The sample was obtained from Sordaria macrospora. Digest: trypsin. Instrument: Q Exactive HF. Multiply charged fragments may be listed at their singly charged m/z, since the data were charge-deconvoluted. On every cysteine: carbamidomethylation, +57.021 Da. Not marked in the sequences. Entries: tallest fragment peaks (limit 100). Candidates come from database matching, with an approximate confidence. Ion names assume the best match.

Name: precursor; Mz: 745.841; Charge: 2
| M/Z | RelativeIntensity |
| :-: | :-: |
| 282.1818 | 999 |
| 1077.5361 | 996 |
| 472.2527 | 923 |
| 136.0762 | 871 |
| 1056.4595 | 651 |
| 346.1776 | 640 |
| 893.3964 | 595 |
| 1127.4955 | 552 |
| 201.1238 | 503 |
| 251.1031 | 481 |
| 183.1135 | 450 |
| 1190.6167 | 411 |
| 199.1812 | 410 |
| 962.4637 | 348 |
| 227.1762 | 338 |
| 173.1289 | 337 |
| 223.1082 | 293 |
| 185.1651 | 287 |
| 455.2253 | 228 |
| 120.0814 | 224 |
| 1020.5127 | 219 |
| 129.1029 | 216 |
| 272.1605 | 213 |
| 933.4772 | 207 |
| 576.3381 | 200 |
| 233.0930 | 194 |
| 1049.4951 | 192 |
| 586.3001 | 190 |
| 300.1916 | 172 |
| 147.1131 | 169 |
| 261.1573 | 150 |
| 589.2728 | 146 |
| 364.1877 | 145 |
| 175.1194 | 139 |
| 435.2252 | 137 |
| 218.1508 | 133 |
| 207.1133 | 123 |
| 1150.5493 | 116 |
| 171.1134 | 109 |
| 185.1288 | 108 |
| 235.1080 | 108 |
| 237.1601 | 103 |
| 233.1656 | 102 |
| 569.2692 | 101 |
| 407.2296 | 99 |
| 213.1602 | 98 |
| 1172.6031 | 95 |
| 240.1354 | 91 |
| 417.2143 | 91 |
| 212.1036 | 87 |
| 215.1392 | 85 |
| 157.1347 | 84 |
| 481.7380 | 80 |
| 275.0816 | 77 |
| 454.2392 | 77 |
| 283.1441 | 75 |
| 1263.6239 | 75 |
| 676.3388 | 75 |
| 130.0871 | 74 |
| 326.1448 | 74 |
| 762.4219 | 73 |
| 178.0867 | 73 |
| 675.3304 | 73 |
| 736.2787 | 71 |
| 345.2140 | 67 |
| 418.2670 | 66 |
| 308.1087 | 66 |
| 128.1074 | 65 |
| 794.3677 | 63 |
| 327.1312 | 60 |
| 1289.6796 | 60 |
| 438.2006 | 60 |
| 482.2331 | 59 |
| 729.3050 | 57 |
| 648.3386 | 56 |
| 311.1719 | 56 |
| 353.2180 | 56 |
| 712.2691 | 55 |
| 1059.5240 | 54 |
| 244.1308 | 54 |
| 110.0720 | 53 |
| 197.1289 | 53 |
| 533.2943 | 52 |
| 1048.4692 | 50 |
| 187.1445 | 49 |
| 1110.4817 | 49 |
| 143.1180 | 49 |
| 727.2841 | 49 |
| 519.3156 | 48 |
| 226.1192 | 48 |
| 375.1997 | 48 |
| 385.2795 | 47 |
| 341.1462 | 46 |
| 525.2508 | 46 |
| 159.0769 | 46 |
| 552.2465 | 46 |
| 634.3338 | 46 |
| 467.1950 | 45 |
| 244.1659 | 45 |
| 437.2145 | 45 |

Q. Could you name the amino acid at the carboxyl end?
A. Lysine, K.

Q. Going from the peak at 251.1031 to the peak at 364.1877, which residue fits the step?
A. With a residue mass of 113.0841, leucine or isoleucine (L/I) matches the gap of 113.0846.

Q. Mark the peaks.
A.
F immonium: 120.0814
y1-H2O: 129.1029
y1-NH3: 130.0871
Y immonium: 136.0762
y1: 147.1131
a2: 223.1082
b2-H2O: 233.0930
y2-NH3: 244.1308
b2: 251.1031
y2: 261.1573
int SIA: 272.1605
int NPN: 326.1448
b3-H2O: 346.1776
b3: 364.1877
y3: 375.1997
a4: 407.2296
b4-H2O: 417.2143
b4: 435.2252
y4-H2O: 454.2392
y4-NH3: 455.2253
y4: 472.2527
y5-NH3: 569.2692
y5: 586.3001
y6-NH3: 729.3050
y7: 893.3964
y8: 1056.4595
y9: 1127.4955

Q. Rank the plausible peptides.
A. YSIAYFCNPNNK
Assignment confidence: firm
Next best: none

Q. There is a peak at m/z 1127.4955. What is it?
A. m/z 1127.4955 = y9; the last 9 residues (AYFCNPNNK), charge 1+.